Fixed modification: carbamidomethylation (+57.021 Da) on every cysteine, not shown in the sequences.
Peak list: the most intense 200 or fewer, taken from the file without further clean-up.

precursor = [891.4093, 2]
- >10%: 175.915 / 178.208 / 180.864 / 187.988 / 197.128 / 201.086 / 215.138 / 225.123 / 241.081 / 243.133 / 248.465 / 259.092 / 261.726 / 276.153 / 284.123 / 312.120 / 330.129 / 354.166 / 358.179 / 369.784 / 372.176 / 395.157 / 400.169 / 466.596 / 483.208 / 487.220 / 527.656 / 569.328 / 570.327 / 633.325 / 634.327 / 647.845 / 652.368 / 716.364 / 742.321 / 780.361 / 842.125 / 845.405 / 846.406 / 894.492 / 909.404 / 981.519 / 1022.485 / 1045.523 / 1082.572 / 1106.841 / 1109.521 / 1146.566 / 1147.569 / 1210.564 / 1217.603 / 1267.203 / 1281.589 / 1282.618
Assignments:
276.15,y2 +EK
633.33,y5 +PM(+15.99)L
780.36,y6 +M(+15.99)
909.40,y7 +E
1022.49,y8 +L
1109.52,y9 +S
1210.56,y10 +T
243.13,b2 +EI
372.18,b3 +E
569.33,y5-CH4SO
716.36,y6-CH4SO
845.41,y7-CH4SO
1045.52,y9-CH4SO
1146.57,y10-CH4SO
1217.60,y11-CH4SO
225.12,b2-H2O
354.17,b3-H2O
483.21,b4-H2O
742.32,b7-H2O
215.14,a2
312.12,int(EEA-H2O)
330.13,int(EEA)
358.18,int(PM(+15.99)L)
487.22,int(LEM(+15.99)P)
570.33,y5-CH4SO M+1
634.33,y5 M+1
846.41,y7-CH4SO M+1
1147.57,y10-CH4SO M+1
Best match: EIEEATSLEM(+15.99)PM(+15.99)LEK (confidence 99%)
Elemental formula: C74H124N16O30S2; Matched intensity: 65%; Bonds covered: 9 of 14; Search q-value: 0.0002; Protein match: MotA/TolQ/ExbB proton channel (Fjoh_0493, A5FMP4); Location: 159-173; Stretches of unproven order: E1-I2, E4-A5, P11-L13, E14-K15

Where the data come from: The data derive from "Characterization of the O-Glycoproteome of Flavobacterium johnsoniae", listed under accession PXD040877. The sample was obtained from Flavobacterium johnsoniae UW101. Conditions of this sample: strain: UW101; extract: SDS-PAGE gel bands, trypsin digest. Enzyme used for proteolysis: trypsin. What were the spectra measured on? Orbitrap Fusion Lumos.